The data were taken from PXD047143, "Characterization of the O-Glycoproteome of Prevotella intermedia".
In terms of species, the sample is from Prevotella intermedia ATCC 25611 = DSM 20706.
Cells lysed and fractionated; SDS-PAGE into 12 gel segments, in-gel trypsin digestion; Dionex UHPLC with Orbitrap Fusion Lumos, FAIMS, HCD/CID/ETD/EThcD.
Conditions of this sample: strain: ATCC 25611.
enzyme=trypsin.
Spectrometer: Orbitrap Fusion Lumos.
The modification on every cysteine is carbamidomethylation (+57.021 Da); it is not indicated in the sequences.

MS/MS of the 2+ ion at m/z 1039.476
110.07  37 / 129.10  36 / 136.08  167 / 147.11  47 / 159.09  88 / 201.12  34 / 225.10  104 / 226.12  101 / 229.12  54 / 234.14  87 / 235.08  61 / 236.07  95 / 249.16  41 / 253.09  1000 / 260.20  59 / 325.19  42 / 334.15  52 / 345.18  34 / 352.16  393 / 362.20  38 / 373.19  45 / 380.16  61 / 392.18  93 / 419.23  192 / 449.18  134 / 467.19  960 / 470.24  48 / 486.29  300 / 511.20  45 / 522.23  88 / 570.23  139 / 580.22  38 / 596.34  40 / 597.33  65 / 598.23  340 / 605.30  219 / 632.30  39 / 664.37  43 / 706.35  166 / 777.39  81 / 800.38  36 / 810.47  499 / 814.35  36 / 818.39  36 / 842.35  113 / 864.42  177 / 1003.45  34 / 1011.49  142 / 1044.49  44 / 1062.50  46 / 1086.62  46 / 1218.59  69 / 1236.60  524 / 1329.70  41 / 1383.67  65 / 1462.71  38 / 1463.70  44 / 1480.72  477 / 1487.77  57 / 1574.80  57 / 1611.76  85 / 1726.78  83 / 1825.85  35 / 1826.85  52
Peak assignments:
110.07,imm(H)
129.10,y1-H2O+
147.11,y1+
159.09,imm(W)
225.10,a2+
226.12,int. PQ
234.14,y2+
235.08,b2-H2O+
253.09,b2+
334.15,b3-H2O+
345.18,y3-NH3+
352.16,b3+
362.20,y3+
373.19,int. FPQ
419.23,y4+
449.18,b4-H2O+
467.19,b4+
470.24,int. PFPQ
570.23,a5+
580.22,b5-H2O+
598.23,b5+
605.30,y5+
632.30,int. PQFSAT
706.35,y6+
777.39,y7+
814.35,a7+
842.35,b7+
864.42,y8+
1011.49,y9+
1218.59,y11-H2O+
1236.60,y11+
1383.67,y12+
1462.71,y13-H2O+
1463.70,y13-NH3+
1480.72,y13+
1611.76,y14+
1726.78,y15+
1825.85,y16+
1826.85,y16+ M+1
Rank 1: DHVDMPFPQFSATWGQSK
Estimated confidence: high, 99%
Modified residues: none
Chemical formula: C94H132N24O28S
Theoretical neutral mass: 2076.9364 Da
Matched intensity: 75%
Bonds covered: 15 of 17
Probable second peptide in the scan: LDYISGTNEYIPVQPELK, 2+, precursor 1040.03. Ions: b2+ 229.12, y2+ 260.20, b3+ 392.18, y4+ 486.29, y7+ 810.47, y9+ 1086.62, y11+ 1329.70, y13+ 1487.77, y14+ 1574.80